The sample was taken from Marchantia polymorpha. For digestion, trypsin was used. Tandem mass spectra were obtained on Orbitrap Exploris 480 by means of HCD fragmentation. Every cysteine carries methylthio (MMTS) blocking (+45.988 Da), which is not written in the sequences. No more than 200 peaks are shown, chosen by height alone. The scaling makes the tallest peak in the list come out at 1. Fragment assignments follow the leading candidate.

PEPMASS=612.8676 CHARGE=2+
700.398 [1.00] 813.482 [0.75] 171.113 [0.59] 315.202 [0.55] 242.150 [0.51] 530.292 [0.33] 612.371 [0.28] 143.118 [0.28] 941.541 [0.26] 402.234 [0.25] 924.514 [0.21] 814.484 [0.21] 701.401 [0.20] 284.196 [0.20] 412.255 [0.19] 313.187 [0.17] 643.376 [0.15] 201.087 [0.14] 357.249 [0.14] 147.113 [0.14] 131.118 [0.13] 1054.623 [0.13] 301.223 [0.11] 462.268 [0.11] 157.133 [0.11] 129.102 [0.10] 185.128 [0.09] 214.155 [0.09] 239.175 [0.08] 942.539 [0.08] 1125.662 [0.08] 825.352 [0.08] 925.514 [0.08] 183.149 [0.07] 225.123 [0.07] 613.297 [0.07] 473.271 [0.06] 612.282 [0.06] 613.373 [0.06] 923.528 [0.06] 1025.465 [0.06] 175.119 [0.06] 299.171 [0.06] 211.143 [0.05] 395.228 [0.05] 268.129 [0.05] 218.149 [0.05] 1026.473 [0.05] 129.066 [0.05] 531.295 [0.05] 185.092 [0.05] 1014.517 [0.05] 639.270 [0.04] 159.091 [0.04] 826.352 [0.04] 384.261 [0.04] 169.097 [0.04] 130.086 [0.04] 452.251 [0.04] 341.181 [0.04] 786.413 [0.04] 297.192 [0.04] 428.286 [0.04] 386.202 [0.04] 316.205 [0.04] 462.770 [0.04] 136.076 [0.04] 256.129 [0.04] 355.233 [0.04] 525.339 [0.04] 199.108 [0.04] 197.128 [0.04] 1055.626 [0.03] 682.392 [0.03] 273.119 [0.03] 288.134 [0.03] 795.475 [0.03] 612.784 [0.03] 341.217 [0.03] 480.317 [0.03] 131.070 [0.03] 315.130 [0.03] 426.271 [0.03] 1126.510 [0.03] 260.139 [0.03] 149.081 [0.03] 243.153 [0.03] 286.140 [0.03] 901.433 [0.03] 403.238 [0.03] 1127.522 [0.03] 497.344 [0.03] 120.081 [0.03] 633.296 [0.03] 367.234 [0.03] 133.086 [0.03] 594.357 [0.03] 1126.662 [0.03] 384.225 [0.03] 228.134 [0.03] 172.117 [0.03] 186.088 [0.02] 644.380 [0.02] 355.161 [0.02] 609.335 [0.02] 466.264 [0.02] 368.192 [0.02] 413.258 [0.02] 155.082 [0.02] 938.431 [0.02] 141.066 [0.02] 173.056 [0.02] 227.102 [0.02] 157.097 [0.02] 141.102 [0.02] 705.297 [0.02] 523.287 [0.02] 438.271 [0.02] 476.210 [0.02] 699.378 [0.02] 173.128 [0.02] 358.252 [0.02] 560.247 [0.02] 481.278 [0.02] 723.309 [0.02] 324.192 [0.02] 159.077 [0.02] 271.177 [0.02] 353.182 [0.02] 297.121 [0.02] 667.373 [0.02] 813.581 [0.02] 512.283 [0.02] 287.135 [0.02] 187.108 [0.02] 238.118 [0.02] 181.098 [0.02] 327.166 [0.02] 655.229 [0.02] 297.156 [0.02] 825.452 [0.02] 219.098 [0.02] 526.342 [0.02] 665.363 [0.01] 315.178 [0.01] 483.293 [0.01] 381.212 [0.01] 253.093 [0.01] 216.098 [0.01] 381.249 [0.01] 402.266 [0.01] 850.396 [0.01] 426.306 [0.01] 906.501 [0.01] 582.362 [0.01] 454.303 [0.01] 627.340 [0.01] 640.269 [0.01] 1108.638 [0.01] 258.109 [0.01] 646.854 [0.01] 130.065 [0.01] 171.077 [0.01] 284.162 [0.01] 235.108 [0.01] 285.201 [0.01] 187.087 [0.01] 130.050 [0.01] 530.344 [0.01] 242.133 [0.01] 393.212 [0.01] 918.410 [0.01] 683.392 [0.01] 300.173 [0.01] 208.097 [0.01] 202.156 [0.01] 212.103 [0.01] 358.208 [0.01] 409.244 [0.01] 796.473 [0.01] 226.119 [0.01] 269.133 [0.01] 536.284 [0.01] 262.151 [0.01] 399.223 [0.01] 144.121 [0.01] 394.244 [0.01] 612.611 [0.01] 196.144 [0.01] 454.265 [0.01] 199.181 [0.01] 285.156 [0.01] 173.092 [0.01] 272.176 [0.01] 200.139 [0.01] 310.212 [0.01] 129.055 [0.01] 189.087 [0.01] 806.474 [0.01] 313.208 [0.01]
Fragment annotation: y1 147.113 | y2 218.149 | y3 315.202 | y4 402.234 | y5 473.271 | y6 530.292 | y7 643.376 | y8 700.398 | y9 813.482 | y10 941.541 | y11 1054.623 | y12 1125.662 | b2 171.113 | b3 284.196 | b4 412.255 | b5 525.339 | b6 582.362 | y1-H2O 129.102 | y1-NH3 130.086 | y2-H2O 200.139 | y3-H2O 297.192 | y4-H2O 384.225 | y6-H2O 512.283 | y7-H2O^2+ 313.187 | y8-H2O 682.392 | y9-H2O 795.475 | y10-H2O 923.528 | y10-NH3 924.514 | y10-H2O^2+ 462.268 | y12-NH3 1108.638 | b4-H2O 394.244 | b4-NH3 395.228 | b9-NH3 806.474 | a2 143.118 | a4 384.261 | a5 497.344 | GA internal 129.066 | AS-H2O internal 141.066 | PA-CO internal 141.102 | SP-CO internal 157.097 | AL-CO internal 157.133 | AS internal 159.077 | PA internal 169.097 | SP internal 185.092 | AL internal 185.128 | LQ-CO internal 214.155 | GAS internal 216.098 | GLG internal 228.134 | ASP-H2O internal 238.118 | LQ internal 242.150 | ASP internal 256.129 | QIG internal 299.171 | ASPA internal 327.166 | IGLG internal 341.217 | LQI internal 355.233 | ALQI internal 426.271 | a2 isotope 144.121 | b2 isotope 172.117 | LQ internal isotope 243.153 | b3 isotope 285.201 | QIG internal isotope 300.173 | y3 isotope 316.205 | y4 isotope 403.238 | b4 isotope 413.258 | y10-H2O^2+ isotope 462.770 | b5 isotope 526.342 | y6 isotope 531.295 | y7 isotope 644.380 | y8-H2O isotope 683.392 | y8 isotope 701.401 | y9-H2O isotope 796.473 | y9 isotope 814.484 | y10-NH3 isotope 925.514 | y10 isotope 942.539 | y11 isotope 1055.626 | y12 isotope 1126.662
Best candidate: VALQIGLGASPAK (prob. 99%)
Elemental formula: C55H97N15O16 | Theoretical neutral mass: 1223.7238 Da | Share of listed intensity explained: 69% | Backbone bonds with an ion: 12 of 12 | Stretches of unproven order: none